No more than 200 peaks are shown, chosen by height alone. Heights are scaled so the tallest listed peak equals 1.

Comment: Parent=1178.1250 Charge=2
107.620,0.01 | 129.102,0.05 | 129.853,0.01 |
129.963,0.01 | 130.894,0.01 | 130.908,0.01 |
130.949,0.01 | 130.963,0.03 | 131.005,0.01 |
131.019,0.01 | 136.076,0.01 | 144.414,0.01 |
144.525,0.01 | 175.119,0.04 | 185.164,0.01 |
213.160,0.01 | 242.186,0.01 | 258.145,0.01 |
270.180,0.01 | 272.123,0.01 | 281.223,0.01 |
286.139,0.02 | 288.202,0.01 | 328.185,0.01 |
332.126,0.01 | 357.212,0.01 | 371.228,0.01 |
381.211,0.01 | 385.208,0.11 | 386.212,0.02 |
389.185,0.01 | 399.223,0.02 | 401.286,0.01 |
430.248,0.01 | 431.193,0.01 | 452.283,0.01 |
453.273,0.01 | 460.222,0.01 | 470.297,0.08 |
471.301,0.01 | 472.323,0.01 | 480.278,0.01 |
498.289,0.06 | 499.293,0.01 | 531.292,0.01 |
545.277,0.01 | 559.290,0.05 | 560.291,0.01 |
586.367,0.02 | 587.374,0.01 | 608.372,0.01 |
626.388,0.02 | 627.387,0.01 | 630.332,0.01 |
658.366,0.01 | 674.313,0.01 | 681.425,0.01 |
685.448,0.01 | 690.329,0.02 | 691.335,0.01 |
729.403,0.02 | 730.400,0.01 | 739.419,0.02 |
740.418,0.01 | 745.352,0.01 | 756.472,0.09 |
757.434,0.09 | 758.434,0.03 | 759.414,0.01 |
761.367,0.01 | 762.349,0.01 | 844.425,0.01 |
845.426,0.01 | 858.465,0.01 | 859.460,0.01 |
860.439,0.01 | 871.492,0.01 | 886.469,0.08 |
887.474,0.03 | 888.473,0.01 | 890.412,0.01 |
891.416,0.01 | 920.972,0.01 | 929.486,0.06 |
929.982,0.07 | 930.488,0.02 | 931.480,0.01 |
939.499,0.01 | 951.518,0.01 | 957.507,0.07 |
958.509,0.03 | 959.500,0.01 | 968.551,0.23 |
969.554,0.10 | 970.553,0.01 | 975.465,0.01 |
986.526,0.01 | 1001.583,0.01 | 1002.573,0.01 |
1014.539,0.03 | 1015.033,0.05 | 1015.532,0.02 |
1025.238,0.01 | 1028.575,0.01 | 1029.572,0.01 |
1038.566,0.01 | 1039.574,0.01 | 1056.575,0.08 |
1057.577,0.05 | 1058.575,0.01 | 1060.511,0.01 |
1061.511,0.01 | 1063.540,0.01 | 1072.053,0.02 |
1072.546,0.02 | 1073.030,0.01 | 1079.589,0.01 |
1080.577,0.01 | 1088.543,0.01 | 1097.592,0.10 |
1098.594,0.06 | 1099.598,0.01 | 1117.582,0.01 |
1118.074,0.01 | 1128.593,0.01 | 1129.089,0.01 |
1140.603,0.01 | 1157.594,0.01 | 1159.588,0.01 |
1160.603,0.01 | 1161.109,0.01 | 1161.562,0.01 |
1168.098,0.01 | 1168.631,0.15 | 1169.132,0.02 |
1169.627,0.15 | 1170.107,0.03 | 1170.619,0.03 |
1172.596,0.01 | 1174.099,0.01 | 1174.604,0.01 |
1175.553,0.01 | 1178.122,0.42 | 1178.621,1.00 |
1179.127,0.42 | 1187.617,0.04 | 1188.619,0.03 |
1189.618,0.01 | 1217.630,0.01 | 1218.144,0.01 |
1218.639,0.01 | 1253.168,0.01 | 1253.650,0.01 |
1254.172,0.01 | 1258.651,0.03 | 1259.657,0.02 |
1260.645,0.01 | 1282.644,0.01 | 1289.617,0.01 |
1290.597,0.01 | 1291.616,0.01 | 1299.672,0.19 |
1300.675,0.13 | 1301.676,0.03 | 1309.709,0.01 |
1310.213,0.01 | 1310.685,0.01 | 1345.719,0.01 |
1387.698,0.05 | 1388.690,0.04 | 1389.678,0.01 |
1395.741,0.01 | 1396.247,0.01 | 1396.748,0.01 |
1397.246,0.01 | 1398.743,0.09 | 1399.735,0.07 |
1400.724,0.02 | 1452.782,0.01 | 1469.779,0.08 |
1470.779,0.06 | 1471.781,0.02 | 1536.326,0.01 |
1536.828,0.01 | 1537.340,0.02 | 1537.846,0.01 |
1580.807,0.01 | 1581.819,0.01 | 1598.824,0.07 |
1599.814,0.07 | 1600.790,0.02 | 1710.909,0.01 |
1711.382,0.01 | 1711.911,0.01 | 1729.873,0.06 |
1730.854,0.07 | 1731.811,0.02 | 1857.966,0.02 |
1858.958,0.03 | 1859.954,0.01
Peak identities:
mz,ion
175.119,y_1
288.202,y_2
401.286,y_3
472.323,y_4
586.367,y_5
756.472,y_7
871.492,y_8
968.551,y_9
1097.592,y_10
1168.631,y_11
1299.672,y_12
1398.743,y_13
1469.779,y_14
1598.824,y_15
1729.873,y_16
1857.966,y_17
929.486,y_17^2+
1014.539,y_19^2+
1072.053,y_20^2+
1128.593,y_21^2+
213.160,b_2
328.185,b_3
385.208,b_4
498.289,b_5
626.388,b_6
757.434,b_7
886.469,b_8
957.507,b_9
1056.575,b_10
1187.617,b_11
1258.651,b_12
1387.698,b_13
951.518,y_9-NH3
1079.589,y_10-H2O
1080.577,y_10-NH3
1282.644,y_12-NH3
1580.807,y_15-H2O
920.972,y_17-NH3^2+
1063.540,y_20-NH3^2+
480.278,b_5-H2O
608.372,b_6-H2O
739.419,b_7-H2O
939.499,b_9-H2O
1038.566,b_10-H2O
185.164,a_2
357.212,a_4
470.297,a_5
1028.575,a_10
1178.122,p^2+
242.186,internal-IK
286.139,internal-LDG
332.126,internal-MEA
389.185,internal-KME
399.223,internal-LDGI
430.248,internal-GIKM
431.193,internal-MEAV
460.222,internal-KMEA
386.212,b_4 isotope
471.301,a_5 isotope
499.293,b_5 isotope
587.374,y_5 isotope
627.387,b_6 isotope
740.418,b_7-H2O isotope
758.434,b_7 isotope
887.474,b_8 isotope
888.473,b_8 2nd isotope
929.982,y_17^2+ isotope
930.488,y_17^2+ 2nd isotope
958.509,b_9 isotope
969.554,y_9 isotope
970.553,y_9 2nd isotope
1015.033,y_19^2+ isotope
1015.532,y_19^2+ 2nd isotope
1029.572,a_10 isotope
1039.574,b_10-H2O isotope
1057.577,b_10 isotope
1058.575,b_10 2nd isotope
1072.546,y_20^2+ isotope
1098.594,y_10 isotope
1099.598,y_10 2nd isotope
1129.089,y_21^2+ isotope
1169.627,y_11 isotope
1178.621,p^2+ isotope
1179.127,p^2+ 2nd isotope
1188.619,b_11 isotope
1189.618,b_11 2nd isotope
1259.657,b_12 isotope
1300.675,y_12 isotope
1301.676,y_12 2nd isotope
1388.690,b_13 isotope
1399.735,y_13 isotope
1470.779,y_14 isotope
1471.781,y_14 2nd isotope
1581.819,y_15-H2O isotope
1599.814,y_15 isotope
1858.958,y_17 isotope
1859.954,y_17 2nd isotope
Peptide: VLDGIKMEAVMAEPDAVNALIR
How sure: 0.99
Alternatives: -
Modifications: none
Monoisotopic mass: 2354.2338 Da
Precursor error: +0.7 ppm
Backbone bonds with an ion: 20 of 21
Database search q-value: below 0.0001
From protein: GreA/GreB family elongation factor (Amuc_0531, B2UNZ9)
Residues: 189-210
Taxon: Akkermansia muciniphila
Neutral mass: 2354.235 Da

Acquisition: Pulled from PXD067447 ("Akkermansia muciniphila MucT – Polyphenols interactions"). This sample is of Akkermansia muciniphila ATCC BAA-835 origin. Sample conditions: strain: MucT (ATCC BAA-835); material: cells; medium: basal medium; treatment: vehicle control; time: 12 h. Digest: trypsin. The instrument was Orbitrap Exploris 480, and the fragmentation method was HCD.